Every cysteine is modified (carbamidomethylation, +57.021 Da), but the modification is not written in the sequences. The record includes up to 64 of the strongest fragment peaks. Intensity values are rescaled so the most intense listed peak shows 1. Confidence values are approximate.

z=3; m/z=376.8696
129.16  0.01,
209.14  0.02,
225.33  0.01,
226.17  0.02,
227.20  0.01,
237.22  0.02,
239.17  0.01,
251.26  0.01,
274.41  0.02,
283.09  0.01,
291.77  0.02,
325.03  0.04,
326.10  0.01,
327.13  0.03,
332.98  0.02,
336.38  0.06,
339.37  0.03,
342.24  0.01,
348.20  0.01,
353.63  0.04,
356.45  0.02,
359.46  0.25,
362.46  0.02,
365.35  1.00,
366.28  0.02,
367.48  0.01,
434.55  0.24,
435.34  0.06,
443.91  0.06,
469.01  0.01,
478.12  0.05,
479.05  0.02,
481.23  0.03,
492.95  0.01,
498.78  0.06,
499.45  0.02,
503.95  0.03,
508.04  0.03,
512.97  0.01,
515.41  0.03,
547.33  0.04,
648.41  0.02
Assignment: NKTHTLCVR (prob. 0.99)
Modifications: only the fixed ones; Theoretical neutral mass: 1127.5870 Da; Explained intensity: 20%; Cleavages seen: 4 of 8; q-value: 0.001; Neutral mass: 1127.587 Da; Order not shown by the fragments: T3-H4, L6-R9
Fragment ions: b5^2 at 291.77, y5^2 at 325.03, b3-17 at 327.13, y3 or y7-18^2 at 434.55, y7^2 at 443.91, b4 at 481.23, y8^2 at 508.04, y4 at 547.33

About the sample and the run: The origin of the sample is Oryza sativa. Protease used: trypsin. Recorded on LTQ Orbitrap. Fragment tolerance: 0.5 m/z.